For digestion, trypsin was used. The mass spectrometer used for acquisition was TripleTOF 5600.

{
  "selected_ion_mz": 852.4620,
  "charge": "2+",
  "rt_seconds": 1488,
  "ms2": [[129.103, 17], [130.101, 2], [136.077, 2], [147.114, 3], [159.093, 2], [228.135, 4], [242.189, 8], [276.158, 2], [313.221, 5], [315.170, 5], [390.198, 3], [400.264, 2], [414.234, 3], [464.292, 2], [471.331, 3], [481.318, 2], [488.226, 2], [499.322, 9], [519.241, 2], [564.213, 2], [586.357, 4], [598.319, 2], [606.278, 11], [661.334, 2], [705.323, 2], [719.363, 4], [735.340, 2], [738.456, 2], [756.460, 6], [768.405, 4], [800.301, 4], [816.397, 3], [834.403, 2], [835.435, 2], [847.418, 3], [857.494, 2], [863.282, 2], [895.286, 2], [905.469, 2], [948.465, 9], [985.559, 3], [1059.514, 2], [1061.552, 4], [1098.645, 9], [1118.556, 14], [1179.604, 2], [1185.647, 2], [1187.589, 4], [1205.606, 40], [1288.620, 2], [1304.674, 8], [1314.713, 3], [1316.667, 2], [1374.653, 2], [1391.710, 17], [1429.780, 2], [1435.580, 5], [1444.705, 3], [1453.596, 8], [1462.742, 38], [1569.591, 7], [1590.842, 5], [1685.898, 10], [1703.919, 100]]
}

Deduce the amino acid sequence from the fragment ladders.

With m/z 852.4620 and charge 2+, the precursor has a neutral mass of 1702.909 Da.

y series | from C-terminus | start H2O + H+ (19.018):
y1 147.114: +128.096 = K
y2 276.158: +129.044 = E
y3 390.198: +114.040 = N
y4 519.241: +129.043 = E
y5 606.278: +87.037 = S
y6 719.363: +113.085 = L/I
y7 847.418: +128.055 = Q
y8 948.465: +101.047 = T
y9 1061.552: +113.087 = L/I
y10 1118.556: +57.004 = G
y11 1205.606: +87.050 = S
y12 1304.674: +99.068 = V
y13 1391.710: +87.036 = S
y14 1462.742: +71.032 = A
y15 1590.842: +128.100 = K
From: last y ion; to: whole peptide (MH+); difference: 113.07 = L/I

b series | from N-terminus | start H+ (1.007):
b2 242.189: +241.182 = perhaps K + L/I (order unknown)
b3 313.221: +71.032 = A
b5 499.322: +186.101 = perhaps S + V (order unknown)
b6 586.357: +87.035 = S
b8 756.460: +170.103 = perhaps A + V, or G + L/I (order unknown)
b9 857.494: +101.034 = T
b10 985.559: +128.065 = Q
b11 1098.645: +113.086 = L/I
b13 1314.713: +216.068 = perhaps D + T, or E + S (order unknown)
Final b -> MH+ less water: 371.19 = residues not identified by this step

The peptide assignment is LKASVSGLTQISENEK, for which the calculated mass is 1702.910 Da. The mass differences alone cannot distinguish L from I.

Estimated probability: 99%
Labelled peaks:
  129.103 y1-H2O
  147.114 y1
  242.189 b2
  276.158 y2
  313.221 b3
  390.198 y3
  471.331 a5
  481.318 b5-H2O
  499.322 b5
  519.241 y4
  586.357 b6
  606.278 y5
  719.363 y6
  738.456 b8-H2O
  756.460 b8
  847.418 y7
  857.494 b9
  948.465 y8
  985.559 b10
  1061.552 y9
  1098.645 b11
  1118.556 y10
  1187.589 y11-H2O
  1205.606 y11
  1304.674 y12
  1314.713 b13
  1374.653 y13-NH3
  1391.710 y13
  1444.705 y14-H2O
  1462.742 y14
  1590.842 y15
  1703.919 p